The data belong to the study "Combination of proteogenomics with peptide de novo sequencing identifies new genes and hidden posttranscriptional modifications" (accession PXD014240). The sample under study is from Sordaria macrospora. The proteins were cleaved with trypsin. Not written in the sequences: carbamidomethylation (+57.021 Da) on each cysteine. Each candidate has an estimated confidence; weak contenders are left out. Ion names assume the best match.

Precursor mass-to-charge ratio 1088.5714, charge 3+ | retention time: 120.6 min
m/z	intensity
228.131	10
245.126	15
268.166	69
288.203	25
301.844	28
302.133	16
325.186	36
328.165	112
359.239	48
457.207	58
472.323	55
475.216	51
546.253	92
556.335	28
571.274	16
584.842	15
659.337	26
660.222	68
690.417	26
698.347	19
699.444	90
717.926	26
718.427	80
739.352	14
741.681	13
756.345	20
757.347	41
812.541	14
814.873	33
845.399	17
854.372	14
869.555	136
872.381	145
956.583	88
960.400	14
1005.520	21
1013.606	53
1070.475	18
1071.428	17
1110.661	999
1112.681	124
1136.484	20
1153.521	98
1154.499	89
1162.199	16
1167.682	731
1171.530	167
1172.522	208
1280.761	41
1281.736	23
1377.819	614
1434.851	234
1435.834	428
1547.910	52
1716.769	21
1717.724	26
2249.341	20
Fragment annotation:
y_2: 288.203
y_3: 359.239
y_4: 472.323
y_6: 699.444
y_7: 812.541
y_8: 869.555
y_9: 956.583
y_10: 1013.606
y_11: 1110.661
y_12: 1167.682
y_13: 1280.761
y_14: 1377.819
y_15: 1434.851
y_15²⁺: 717.926
y_16: 1547.910
b_6: 571.274
b_7: 757.347
b_8: 872.381
b_10: 1070.475
b_11: 1171.530
b_16: 1716.769
b_7-H2O: 739.352
b_8-H2O: 854.372
b_11-H2O: 1153.521
int. PF: 245.126
int. IGP: 268.166
int. TEA: 302.133
int. GPLG: 325.186
int. PFTE: 475.216
int. PFTEA: 546.253
int. PFTEAI: 659.337
ID: LVGDGEWDPTTPFTEAIGPLGPGSGINILALR
ID confidence: confident, 99%
PTMs: none; Molecular formula: C148H231N37O46; Cleavages seen: 19 of 31; Protein: Sugar phosphate phosphatase (SMACR_08203, A0A8S8ZD29); Precursor neutral mass: 3262.692 Da